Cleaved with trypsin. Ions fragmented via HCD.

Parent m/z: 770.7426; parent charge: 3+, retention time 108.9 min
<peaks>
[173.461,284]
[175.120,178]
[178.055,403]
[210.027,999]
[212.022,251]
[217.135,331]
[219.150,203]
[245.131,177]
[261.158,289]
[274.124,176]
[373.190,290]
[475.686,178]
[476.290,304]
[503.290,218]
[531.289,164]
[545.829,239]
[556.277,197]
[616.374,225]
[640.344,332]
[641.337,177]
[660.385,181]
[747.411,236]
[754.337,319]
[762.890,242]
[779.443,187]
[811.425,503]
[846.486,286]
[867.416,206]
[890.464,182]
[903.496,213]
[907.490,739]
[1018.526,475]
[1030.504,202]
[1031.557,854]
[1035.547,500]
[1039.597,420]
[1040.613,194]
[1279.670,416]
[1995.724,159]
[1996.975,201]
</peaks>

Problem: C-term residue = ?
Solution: The residue is lysine (K).

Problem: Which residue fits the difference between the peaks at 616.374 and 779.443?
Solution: Gap: 163.069 | Match: tyrosine (Y) | Residue mass: 163.063

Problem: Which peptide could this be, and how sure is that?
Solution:
- KALYPSSVGQPFQGAYLEINK - 99%

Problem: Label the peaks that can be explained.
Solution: 261.16 [y2], 503.29 [y4], 616.37 [y5], 779.44 [y6], 907.49 [y8], 1035.55 [y9], 1279.67 [y11], 640.34 [y11^2], 476.29 [b4], 660.39 [b6], 747.41 [b7], 846.49 [b8], 903.50 [b9], 1031.56 [b10], 890.46 [y8-NH3], 1018.53 [y9-NH3], 217.14 [int(PF-CO)], 245.13 [int(PF)], 373.19 [int(QPF)], 556.28 [int(PSSVGQ)]